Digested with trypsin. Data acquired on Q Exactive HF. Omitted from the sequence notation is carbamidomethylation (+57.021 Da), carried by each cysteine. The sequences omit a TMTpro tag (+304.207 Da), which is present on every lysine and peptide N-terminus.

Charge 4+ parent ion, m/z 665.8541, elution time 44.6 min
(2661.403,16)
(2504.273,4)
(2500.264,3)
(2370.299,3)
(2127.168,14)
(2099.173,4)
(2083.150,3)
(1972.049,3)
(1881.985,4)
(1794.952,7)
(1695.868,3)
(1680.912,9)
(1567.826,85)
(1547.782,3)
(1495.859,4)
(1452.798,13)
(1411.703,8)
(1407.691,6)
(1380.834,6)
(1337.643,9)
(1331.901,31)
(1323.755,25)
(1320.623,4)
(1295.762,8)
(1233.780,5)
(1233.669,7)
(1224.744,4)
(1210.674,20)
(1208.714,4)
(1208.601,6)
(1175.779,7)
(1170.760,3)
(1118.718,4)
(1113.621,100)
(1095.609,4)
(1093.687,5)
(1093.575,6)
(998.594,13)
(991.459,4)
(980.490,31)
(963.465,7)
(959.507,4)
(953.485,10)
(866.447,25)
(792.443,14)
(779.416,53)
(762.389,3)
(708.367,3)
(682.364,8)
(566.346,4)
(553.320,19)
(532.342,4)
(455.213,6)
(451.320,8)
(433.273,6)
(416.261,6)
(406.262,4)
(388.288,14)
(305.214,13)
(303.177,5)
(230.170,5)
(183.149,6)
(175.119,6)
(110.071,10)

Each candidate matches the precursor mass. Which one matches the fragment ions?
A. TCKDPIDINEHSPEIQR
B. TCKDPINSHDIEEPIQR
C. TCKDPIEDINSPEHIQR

Option: C; peptide: TCKDPIEDINSPEHIQR. Count the b and y ions that match: 12 for A, 10 for B and 22 for C.

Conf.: confident
Marked peaks: 110.071 imm. H, 175.119 y1, 303.177 y2, 305.214 whole tag, 406.262 b1, 416.261 y3, 455.213 DPIE internal, 553.320 y4, 682.364 y5, 708.367 CKD internal, 762.389 y6-NH3, 779.416 y6, 866.447 y7, 963.465 y8-NH3, 980.490 y8, 998.594 b3, 1093.575 y9, 1095.609 b4-H2O, 1113.621 b4, 1208.601 y10, 1210.674 b5, 1295.762 a6, 1320.623 y11-NH3, 1323.755 b6, 1337.643 y11, 1452.798 b7, 1547.782 y13, 1567.826 b8, 1680.912 b9, 1794.952 b10, 1881.985 b11